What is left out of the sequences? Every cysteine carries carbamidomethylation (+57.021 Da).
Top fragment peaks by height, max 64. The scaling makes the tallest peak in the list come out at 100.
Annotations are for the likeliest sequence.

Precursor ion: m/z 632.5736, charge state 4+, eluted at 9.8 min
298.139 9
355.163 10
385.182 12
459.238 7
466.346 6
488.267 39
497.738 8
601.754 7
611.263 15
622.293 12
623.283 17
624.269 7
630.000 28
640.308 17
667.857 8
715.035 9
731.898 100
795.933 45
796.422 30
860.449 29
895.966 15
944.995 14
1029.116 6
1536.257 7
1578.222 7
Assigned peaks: 731.898 = y12++, 488.267 = y12+++, 795.933 = y14++, 860.449 = y15++, 895.966 = y16++, 630.000 = y17+++, 715.035 = y20+++, 385.182 = b3, 640.308 = b6, 622.293 = b6-H2O, 623.283 = b6-NH3, 298.139 = internal-PAE, 355.163 = internal-PAEG
Shortlist:
#1 QQQPGTPAEGAPQQEQAQRPPRK (0.90)
Modified residues: none | Calculated monoisotopic mass: 2526.2687 Da | Intensity explained: 74% | Bonds covered: 6 of 22 | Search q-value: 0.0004

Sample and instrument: The analysed material came from Myxococcus xanthus DK 1622. enzyme=trypsin. Setup: Orbitrap Exploris 480, HCD.